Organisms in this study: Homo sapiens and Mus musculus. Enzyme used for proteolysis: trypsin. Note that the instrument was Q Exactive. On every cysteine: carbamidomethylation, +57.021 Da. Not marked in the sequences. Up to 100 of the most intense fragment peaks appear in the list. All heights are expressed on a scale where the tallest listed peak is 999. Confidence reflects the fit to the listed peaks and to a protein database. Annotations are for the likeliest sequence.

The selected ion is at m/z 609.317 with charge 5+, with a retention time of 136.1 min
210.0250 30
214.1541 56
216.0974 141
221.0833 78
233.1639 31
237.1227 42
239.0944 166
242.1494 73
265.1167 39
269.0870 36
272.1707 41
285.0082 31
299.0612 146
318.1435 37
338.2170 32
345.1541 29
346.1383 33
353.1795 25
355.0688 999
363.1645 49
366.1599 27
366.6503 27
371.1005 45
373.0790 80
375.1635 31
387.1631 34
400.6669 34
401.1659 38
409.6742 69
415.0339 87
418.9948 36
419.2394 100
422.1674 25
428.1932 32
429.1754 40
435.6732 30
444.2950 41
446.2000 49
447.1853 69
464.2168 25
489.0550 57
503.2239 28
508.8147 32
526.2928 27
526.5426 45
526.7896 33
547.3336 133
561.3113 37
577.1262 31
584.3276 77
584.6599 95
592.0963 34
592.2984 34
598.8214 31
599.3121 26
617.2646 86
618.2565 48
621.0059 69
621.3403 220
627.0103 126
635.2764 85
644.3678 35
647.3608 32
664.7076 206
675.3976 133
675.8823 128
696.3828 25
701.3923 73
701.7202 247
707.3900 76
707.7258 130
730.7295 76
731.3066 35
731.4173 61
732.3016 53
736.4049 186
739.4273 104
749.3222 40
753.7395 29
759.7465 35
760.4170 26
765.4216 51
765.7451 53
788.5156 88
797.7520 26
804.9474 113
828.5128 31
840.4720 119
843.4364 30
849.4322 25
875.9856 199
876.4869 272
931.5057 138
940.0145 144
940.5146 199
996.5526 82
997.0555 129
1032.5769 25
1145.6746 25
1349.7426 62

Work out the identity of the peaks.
{"272.17": "y2", "338.22": "y5^2+", "345.15": "b3-18", "346.14": "b3-17", "363.16": "b3", "387.16": "internal TGNN", "419.24": "y3", "444.30": "y7^2+", "446.20": "b4-18", "447.19": "b4-17", "464.22": "b4", "503.22": "b5-18", "508.81": "y8^2+", "547.33": "y4", "584.33": "y15^3+", "584.66": "y15^3+ isotope", "617.26": "b6-18", "618.26": "b6-17", "627.01": "y16^3+", "635.28": "b6", "664.71": "y17^3+", "707.39": "y18^3+", "707.73": "y18^3+ isotope", "731.31": "b7-18", "732.30": "b7-17", "736.40": "y19^3+", "739.43": "y12^2+", "749.32": "b7", "765.42": "y20^3+", "788.52": "y6", "804.95": "y13^2+", "840.47": "y14^2+", "875.99": "y15^2+", "876.49": "y15^2+ isotope", "931.51": "y16-17^2+", "940.01": "y16^2+", "940.51": "y16^2+ isotope", "996.55": "y17^2+", "997.06": "y17^2+ isotope", "1145.67": "y9", "1349.74": "y11"}

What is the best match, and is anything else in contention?
  QAYTGNNSSQIQAAMKGFEEVIKKFPR [0.99]